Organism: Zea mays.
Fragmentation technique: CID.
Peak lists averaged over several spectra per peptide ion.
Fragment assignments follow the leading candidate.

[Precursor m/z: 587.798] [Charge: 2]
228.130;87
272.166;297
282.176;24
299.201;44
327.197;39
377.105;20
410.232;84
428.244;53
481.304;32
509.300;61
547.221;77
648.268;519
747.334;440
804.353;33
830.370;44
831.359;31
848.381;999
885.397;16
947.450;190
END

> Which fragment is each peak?
y2 = 272.166 | y4 = 547.221 | y5 = 648.268 | y6 = 747.334 | y7 = 848.381 | y8 = 947.450 | b3 = 228.130 | b4 = 327.197 | b5 = 428.244 | y7-H2O = 830.370 | y7-NH3 = 831.359 | b5-H2O = 410.232 | b6-H2O = 509.300 | b9-H2O = 885.397 | a4 = 299.201 | TC[+57.0215]D internal = 377.105

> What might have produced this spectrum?
GGLVTVTC[+57.0215]DPR (0.99)

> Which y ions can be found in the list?
y2, y4, y5, y6, y7 and y8.